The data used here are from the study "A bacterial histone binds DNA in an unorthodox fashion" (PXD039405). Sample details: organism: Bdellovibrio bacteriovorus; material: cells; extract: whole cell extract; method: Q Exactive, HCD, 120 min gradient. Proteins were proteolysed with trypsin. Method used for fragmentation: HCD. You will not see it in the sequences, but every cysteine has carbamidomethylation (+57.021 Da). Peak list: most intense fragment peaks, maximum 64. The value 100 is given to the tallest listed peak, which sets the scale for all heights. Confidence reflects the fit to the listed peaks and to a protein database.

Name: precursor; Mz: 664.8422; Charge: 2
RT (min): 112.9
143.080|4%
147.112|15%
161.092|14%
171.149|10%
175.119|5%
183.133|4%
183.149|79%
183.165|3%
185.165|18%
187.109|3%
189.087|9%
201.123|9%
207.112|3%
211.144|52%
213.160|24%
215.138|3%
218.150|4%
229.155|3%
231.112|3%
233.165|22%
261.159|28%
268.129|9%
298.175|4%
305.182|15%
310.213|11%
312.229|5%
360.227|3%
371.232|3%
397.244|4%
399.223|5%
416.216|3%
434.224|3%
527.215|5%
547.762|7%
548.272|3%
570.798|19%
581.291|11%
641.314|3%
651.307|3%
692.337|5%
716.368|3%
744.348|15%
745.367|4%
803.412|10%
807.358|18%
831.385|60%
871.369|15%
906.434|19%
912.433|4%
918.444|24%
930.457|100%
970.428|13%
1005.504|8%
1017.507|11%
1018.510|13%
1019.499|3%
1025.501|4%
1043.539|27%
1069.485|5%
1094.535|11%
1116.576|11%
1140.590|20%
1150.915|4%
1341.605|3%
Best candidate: TSPIVSYFESAK
Match probability: 99%
Competing matches: none close
Modified residues: none
Calculated monoisotopic mass: 1327.6660 Da
Error: +2.9 ppm
Bond coverage: 10 of 11
Source protein: Lipoprotein SmpA/OmlA domain-containing protein (Bd3069, Q6MIS9)
Location: 145-156
Organism: Bdellovibrio bacteriovorus
Observed mass: 1327.670 Da
Order not shown by the fragments: T1-S2
Fragment annotation: 147.112 y1 | 161.092 a2 | 183.149 internal PI-CO | 185.165 internal IV-CO | 187.109 internal VS | 189.087 b2 | 201.123 y2-NH3 | 211.144 internal PI | 213.160 internal IV | 218.150 y2 | 268.129 b3-H2O | 298.175 internal SPI | 305.182 y3 | 310.213 internal PIV | 397.244 internal SPIV | 399.223 b4 | 416.216 y4-H2O | 434.224 y4 | 527.215 internal SYFE | 570.798 y10 2+ | 581.291 y5 | 744.348 y6 | 831.385 y7 | 930.457 y8 | 1043.539 y9 | 1140.590 y10